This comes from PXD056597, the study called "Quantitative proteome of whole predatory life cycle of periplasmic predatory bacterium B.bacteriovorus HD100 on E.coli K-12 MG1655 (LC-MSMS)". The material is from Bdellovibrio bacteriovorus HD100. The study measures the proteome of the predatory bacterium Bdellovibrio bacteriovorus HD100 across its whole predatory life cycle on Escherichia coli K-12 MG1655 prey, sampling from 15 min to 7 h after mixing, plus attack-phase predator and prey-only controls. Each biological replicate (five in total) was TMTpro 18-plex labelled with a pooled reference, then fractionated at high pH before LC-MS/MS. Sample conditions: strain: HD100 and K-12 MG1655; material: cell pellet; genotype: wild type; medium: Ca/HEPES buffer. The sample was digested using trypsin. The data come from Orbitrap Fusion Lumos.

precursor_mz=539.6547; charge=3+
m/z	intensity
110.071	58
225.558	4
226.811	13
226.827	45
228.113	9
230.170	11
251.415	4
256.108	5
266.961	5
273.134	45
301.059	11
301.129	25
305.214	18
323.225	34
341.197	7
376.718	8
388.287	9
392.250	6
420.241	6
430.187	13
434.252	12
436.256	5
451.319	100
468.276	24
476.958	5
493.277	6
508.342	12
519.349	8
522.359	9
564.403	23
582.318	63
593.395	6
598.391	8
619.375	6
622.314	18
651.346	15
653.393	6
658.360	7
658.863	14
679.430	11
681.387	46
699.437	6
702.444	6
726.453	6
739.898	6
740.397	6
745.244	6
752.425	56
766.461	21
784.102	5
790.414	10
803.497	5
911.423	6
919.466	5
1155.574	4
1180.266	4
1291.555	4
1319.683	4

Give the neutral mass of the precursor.
1615.942 Da [(m/z − 1.00728) × 3].

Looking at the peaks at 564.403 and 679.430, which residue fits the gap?
The two peaks differ by 115.027; this matches aspartate (D), residue mass 115.027.

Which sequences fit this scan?
[TMTpro]-YNVAVSDIK[TMTpro]
Reliability: 0.99

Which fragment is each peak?
305.214: whole tag, 451.319: y1+, 468.276: b1+, 564.403: y2+, 582.318: b2+, 653.393: a3+, 679.430: y3+, 681.387: b3+, 752.425: b4+, 766.461: y4+